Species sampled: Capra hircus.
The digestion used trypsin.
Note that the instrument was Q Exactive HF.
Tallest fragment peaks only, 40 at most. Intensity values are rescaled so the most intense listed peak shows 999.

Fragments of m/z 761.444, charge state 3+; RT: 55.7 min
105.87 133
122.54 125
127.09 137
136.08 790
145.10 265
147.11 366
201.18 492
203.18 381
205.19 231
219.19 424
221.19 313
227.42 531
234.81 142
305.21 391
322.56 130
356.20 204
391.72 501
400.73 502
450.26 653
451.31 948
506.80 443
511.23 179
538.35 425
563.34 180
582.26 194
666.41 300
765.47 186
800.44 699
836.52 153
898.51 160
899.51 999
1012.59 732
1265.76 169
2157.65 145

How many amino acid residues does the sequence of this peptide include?
Residue count: 16.

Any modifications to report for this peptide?
The answer is yes: an iTRAQ 8-plex tag on the N-terminus and an iTRAQ 8-plex tag on K16.

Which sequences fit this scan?
(itraq8)-PPETAVLLASYAVQSK(itraq8)
Estimated probability: 99%
Could also be: none close

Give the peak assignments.
899.51 (b6), 451.31 (y1), 136.08 (imm(Y)), 1012.59 (b7), 800.44 (b5), 538.35 (y2), 305.21 (tag ion), 666.41 (y3), 765.47 (y4), 1265.76 (b10-H2O), 836.52 (y5)